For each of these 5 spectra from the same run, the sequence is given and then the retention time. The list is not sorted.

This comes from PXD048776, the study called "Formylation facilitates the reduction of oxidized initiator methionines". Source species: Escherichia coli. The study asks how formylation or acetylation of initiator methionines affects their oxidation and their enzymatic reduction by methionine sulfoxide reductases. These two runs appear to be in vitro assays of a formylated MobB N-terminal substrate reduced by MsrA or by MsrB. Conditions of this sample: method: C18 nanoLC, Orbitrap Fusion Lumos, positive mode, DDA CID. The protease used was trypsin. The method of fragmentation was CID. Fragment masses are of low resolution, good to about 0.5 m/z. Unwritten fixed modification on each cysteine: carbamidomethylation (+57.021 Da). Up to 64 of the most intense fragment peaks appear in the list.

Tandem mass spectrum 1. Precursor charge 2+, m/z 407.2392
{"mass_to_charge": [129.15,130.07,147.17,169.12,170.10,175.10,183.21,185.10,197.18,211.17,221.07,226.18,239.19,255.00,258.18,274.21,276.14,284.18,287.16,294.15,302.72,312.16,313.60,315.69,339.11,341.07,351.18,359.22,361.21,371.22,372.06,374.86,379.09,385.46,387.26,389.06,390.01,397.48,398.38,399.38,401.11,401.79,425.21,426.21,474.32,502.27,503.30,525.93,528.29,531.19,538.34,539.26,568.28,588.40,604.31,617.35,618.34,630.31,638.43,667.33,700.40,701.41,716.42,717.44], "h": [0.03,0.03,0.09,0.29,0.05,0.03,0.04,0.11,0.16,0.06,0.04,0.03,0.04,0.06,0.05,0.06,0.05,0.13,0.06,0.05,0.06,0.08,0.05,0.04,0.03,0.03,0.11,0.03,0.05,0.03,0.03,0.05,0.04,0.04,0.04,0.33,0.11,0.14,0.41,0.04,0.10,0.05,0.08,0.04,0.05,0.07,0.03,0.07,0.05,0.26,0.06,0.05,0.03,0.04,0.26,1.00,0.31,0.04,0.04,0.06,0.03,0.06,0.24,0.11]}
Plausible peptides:
1. PVDIIEK [0.99]
Explained peaks: 130.07 y1-NH3, 147.17 y1, 169.12 a2, 197.18 b2, 258.18 y2-H2O, 276.14 y2, 284.18 a3, 294.15 b3-H2O, 312.16 b3, 371.22 y3-H2O, 389.06 y3, 390.01 y3 isotope, 398.38 precursor-H2O²⁺, 425.21 b4, 502.27 y4, 503.30 y4 isotope, 538.34 b5, 617.35 y5, 618.34 y5 isotope, 667.33 b6, 716.42 y6, 717.44 y6 isotope
RT: 35.8 min

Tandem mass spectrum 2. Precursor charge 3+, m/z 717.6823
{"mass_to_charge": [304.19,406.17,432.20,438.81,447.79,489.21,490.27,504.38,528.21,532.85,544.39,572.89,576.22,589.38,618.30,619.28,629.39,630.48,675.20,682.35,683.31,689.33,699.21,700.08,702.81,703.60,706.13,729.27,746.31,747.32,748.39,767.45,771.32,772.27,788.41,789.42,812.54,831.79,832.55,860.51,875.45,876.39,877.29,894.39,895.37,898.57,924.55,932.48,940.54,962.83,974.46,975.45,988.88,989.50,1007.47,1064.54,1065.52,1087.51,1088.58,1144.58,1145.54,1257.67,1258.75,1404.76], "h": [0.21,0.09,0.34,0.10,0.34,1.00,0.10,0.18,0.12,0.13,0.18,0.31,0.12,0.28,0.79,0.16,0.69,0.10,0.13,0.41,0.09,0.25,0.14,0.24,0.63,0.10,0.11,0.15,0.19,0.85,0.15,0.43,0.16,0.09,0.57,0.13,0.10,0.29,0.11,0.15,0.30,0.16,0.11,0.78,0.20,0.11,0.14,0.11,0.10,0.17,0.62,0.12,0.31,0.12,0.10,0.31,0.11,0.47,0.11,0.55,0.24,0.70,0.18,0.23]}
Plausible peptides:
1. LNQGDFIGELGLFEEGQER [0.99]
Explained peaks: 304.19 y2, 432.20 y3, 447.79 y7²⁺, 489.21 y4, 490.27 y4 isotope, 504.38 y8²⁺, 528.21 b5, 532.85 y9²⁺, 544.39 b10²⁺, 572.89 b11²⁺, 589.38 y10²⁺, 618.30 y5, 619.28 y5 isotope, 629.39 b12²⁺, 675.20 b6, 682.35 y12²⁺, 702.81 b13²⁺, 747.32 y6, 748.39 y6 isotope, 767.45 b14²⁺, 771.32 b7-NH3, 772.27 b7-NH3 isotope, 788.41 b7, 789.42 b7 isotope, 812.54 y14²⁺, 831.79 b15²⁺, 860.51 b16²⁺, 894.39 y7, 895.37 y7 isotope, 898.57 y16²⁺, 924.55 b17²⁺, 962.83 y17²⁺, 974.46 b9, 975.45 b9 isotope, 988.88 b18²⁺, 1007.47 y8, 1064.54 y9, 1065.52 y9 isotope, 1087.51 b10, 1088.58 b10 isotope, 1144.58 b11, 1145.54 b11 isotope, 1257.67 b12, 1258.75 b12 isotope, 1404.76 b13
RT: 99.1 min

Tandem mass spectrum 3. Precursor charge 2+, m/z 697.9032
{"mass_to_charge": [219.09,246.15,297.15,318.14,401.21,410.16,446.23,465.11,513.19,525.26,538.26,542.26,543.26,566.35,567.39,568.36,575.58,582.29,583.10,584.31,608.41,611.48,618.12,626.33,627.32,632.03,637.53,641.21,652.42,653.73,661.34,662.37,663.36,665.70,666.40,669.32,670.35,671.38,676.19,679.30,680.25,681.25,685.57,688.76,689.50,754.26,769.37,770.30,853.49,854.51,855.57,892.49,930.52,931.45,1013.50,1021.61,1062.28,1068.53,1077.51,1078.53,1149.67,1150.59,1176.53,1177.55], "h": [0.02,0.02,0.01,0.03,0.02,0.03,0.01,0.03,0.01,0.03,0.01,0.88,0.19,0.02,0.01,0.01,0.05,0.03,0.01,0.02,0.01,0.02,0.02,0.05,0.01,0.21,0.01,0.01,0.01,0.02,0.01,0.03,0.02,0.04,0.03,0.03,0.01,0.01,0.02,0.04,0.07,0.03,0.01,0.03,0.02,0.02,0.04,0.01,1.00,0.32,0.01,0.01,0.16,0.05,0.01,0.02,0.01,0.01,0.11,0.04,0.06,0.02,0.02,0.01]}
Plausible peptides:
1. KVVADIAGVPAQIN [0.99]
Explained peaks: 525.26 y5-NH3, 542.26 y5, 543.26 y5 isotope, 626.33 b6, 627.32 b6 isotope, 632.03 b13²⁺, 669.32 a7, 679.30 b7-H2O, 769.37 y8, 770.30 y8 isotope, 853.49 b9, 854.51 b9 isotope, 1021.61 b11, 1149.67 b12
RT: 58.9 min

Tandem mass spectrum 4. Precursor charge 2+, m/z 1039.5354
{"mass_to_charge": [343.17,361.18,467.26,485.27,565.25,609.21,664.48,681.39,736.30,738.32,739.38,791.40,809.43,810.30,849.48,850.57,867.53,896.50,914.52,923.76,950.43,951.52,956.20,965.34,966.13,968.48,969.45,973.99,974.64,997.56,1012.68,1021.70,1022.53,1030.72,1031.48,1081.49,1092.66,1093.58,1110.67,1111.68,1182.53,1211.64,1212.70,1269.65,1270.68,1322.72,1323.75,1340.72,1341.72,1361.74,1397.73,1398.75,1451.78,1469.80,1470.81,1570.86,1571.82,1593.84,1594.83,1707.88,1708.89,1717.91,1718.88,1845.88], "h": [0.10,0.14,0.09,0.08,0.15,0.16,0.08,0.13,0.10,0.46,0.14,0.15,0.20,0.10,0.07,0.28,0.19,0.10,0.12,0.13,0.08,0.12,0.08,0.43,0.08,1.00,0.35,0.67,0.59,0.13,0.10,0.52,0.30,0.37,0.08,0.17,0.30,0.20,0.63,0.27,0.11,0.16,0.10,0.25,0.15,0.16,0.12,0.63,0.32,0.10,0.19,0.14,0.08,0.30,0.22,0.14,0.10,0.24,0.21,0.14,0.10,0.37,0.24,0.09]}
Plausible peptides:
1. GITVNPVQSTITEETFQTL [0.99]
Explained peaks: 343.17 a4 or y3-H2O, 361.18 y3, 467.26 b5-H2O, 485.27 b5, 565.25 b6-NH3, 609.21 y5, 664.48 b7-NH3, 681.39 b7, 738.32 y6, 739.38 y6 isotope, 791.40 b8-H2O, 809.43 b8, 810.30 b8 isotope, 849.48 y7-H2O, 867.53 y7, 896.50 b9, 950.43 y8-H2O, 951.52 y8-NH3, 968.48 y8, 969.45 y8 isotope, 997.56 b10, 1030.72 precursor-H2O²⁺, 1081.49 y9, 1092.66 b11-H2O, 1110.67 b11, 1111.68 b11 isotope, 1182.53 y10, 1211.64 b12, 1212.70 b12 isotope, 1269.65 y11, 1270.68 y11 isotope, 1322.72 b13-H2O, 1340.72 b13, 1341.72 b13 isotope, 1397.73 y12, 1398.75 y12 isotope, 1451.78 b14-H2O, 1469.80 b14, 1470.81 b14 isotope, 1570.86 b15, 1571.82 b15 isotope, 1593.84 y14, 1594.83 y14 isotope, 1707.88 y15, 1708.89 y15 isotope, 1717.91 b16, 1718.88 b16 isotope, 1845.88 b17
RT: 98.7 min

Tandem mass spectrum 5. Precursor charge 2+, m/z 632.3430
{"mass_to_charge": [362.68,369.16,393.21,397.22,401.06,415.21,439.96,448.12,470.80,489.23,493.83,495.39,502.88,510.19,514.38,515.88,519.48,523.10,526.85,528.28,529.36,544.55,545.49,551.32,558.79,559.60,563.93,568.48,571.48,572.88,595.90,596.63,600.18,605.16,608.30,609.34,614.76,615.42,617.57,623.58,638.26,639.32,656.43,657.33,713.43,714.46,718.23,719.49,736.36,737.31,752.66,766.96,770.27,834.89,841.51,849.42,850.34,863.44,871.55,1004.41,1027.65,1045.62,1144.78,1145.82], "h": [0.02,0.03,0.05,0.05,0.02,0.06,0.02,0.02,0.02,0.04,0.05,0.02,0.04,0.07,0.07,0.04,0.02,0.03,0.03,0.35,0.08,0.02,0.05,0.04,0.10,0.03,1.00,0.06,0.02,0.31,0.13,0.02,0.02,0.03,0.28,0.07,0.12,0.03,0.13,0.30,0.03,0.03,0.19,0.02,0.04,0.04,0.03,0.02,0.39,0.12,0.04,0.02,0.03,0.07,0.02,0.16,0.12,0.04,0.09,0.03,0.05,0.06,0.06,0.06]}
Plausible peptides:
1. VTTIIQGGTSSVT [0.99]
Explained peaks: 393.21 y4, 397.22 b4-H2O, 415.21 b4, 528.28 b5, 529.36 b5 isotope, 551.32 y6, 608.30 y7, 609.34 y7 isotope, 623.58 precursor-H2O²⁺, 656.43 b6, 657.33 b6 isotope, 713.43 b7, 736.36 y8, 737.31 y8 isotope, 849.42 y9, 871.55 b9, 1027.65 b11-H2O, 1144.78 b12
RT: 49.9 min